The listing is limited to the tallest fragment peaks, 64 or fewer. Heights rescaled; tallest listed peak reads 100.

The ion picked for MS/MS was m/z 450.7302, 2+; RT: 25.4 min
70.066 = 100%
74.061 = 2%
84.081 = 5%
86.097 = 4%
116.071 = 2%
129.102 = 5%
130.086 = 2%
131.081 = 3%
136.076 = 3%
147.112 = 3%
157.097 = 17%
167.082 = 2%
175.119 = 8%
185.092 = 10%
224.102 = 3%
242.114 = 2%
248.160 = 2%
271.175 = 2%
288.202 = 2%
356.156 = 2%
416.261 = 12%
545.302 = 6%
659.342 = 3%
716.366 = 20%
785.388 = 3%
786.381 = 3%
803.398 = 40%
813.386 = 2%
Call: PSGNEGAIR
Certainty: 99%
Theoretical neutral mass: 899.4461 Da
Mass error: -0.3 ppm
Share of listed intensity explained: 89%
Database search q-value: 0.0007
Protein: Suppressor protein STM1 (STM1, P39015)
Position in protein: 54-62
Organism: Saccharomyces cerevisiae
Neutral mass: 899.446 Da
Order taken from the database: G6-A7
Assigned peaks:
P immonium 70.066
y8 803.398
y7 716.366
a2 157.097
y4 416.261
b2 185.092
y1 175.119
y5 545.302
L/I immonium 86.097
y6 659.342
b3-H2O 224.102
y8-H2O 785.388
b3 242.114
y2 288.202
b2-H2O 167.082
b4 356.156
y2-NH3 271.175

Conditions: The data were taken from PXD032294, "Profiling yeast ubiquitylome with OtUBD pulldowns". The sample derives from Saccharomyces cerevisiae. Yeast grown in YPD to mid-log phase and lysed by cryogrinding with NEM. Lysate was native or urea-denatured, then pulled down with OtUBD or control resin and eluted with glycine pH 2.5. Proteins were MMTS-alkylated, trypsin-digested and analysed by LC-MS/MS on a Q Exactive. Conditions of this sample: material: whole cell lysate, affinity pulldown eluate; medium: YPD; time: mid-exponential phase. Protease used: trypsin. Mass spectrometer: Q Exactive.